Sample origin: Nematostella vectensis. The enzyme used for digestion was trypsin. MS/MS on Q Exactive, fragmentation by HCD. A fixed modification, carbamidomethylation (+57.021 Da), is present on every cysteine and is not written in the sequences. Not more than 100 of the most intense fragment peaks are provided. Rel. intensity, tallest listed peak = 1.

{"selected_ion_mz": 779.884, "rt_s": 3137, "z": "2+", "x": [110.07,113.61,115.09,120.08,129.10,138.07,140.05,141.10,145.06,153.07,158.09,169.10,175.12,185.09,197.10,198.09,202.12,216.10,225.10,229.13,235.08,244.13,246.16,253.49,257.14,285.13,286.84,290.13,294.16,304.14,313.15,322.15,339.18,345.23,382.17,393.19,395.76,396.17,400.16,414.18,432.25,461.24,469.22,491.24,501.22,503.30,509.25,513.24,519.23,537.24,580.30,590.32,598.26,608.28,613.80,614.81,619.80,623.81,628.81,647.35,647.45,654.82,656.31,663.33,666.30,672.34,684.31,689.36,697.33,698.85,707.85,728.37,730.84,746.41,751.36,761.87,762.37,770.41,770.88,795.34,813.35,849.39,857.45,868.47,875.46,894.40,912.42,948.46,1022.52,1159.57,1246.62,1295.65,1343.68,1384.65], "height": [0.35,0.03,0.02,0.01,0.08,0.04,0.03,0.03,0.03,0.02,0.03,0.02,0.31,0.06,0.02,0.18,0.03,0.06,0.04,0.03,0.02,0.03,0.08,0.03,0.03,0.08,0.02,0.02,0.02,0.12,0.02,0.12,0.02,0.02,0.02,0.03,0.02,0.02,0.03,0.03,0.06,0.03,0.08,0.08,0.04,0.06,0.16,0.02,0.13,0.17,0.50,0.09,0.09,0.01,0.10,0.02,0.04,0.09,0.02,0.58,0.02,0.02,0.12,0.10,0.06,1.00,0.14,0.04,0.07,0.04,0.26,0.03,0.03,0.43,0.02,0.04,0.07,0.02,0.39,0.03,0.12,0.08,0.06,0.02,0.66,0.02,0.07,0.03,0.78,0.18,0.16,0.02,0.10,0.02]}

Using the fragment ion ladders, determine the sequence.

Charge 2+ and m/z 779.884 put the neutral mass of the precursor at 1557.753 Da.

In the y series, reading runs from the C-terminus and begins at water plus a proton (19.018):
y1 175.12: +156.10 = R
y2 246.16: +71.04 = A
y3 345.23: +99.07 = V
y4 432.25: +87.02 = S
y5 503.30: +71.05 = A
y6 590.32: +87.02 = S
y7 647.35: +57.03 = G
y8 746.41: +99.06 = V
y9 875.46: +129.05 = E
y10 1022.52: +147.06 = F
y11 1159.57: +137.05 = H
y12 1246.62: +87.05 = S
y13 1343.68: +97.06 = P
MH+ exceeds the last y ion by 215.08, corresponding to perhaps N + T, or Q + S (order unknown)

The b ladder begins at 1.007 (a proton) and is read from the N-terminus:
b2 145.06: +144.05 = perhaps G + S (order unknown)
b3 216.10: +71.04 = A
b4 313.15: +97.05 = P
b6 537.24: +224.09 = perhaps H + S (order unknown)
b7 684.31: +147.07 = F
b8 813.35: +129.04 = E
b9 912.42: +99.07 = V
b 1384.65: +472.23 = an unassigned stretch
The last b ion falls 156.10 short of MH+ minus water, which corresponds to R

So far the sequence reads [144.05 Da]APSHFEVGSASVAR, with masses in place of the unread parts.

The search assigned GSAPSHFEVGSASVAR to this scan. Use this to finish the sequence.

144.05: GS, 144.053 by calculation
Total: 1557.754 Da calculated, 1557.753 Da from the precursor.

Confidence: 99%
Identified fragments: H immonium = 110.07, F immonium = 120.08, AP-CO internal = 141.10, b2+ = 145.06, y1-NH3+ = 158.09, AP internal = 169.10, y1+ = 175.12, PS internal = 185.09, SH-CO internal = 197.10, b3-H2O+ = 198.09, b3+ = 216.10, SH internal = 225.10, y2-NH3+ = 229.13, VGS internal = 244.13, y2+ = 246.16, HF-CO internal = 257.14, HF internal = 285.13, PSH-H2O internal = 304.14, b4+ = 313.15, PSH internal = 322.15, y3+ = 345.23, b5-H2O+ = 382.17, APSH internal = 393.19, HFE-H2O internal = 396.17, HFE internal = 414.18, y4+ = 432.25, PSHF internal = 469.22, y5+ = 503.30, a6+ = 509.25, HFEV internal = 513.24, b6-H2O+ = 519.23, b6+ = 537.24, y11++ = 580.30, y6+ = 590.32, PSHFE internal = 598.26, y12-H2O++ = 614.81, y12++ = 623.81, y7+ = 647.35, a7+ = 656.31, y13-H2O++ = 663.33, b7-H2O+ = 666.30, y13++ = 672.34, b7+ = 684.31, PSHFEV internal = 697.33, y14-H2O++ = 698.85, y14++ = 707.85, y8+ = 746.41, y15++ = 751.36, precursor-H2O++ = 770.88, b8-H2O+ = 795.34, b8+ = 813.35, y9-H2O+ = 857.45, y9+ = 875.46, b9-H2O+ = 894.40, b9+ = 912.42, y10+ = 1022.52, y11+ = 1159.57, y12+ = 1246.62, y13+ = 1343.68, b15+ = 1384.65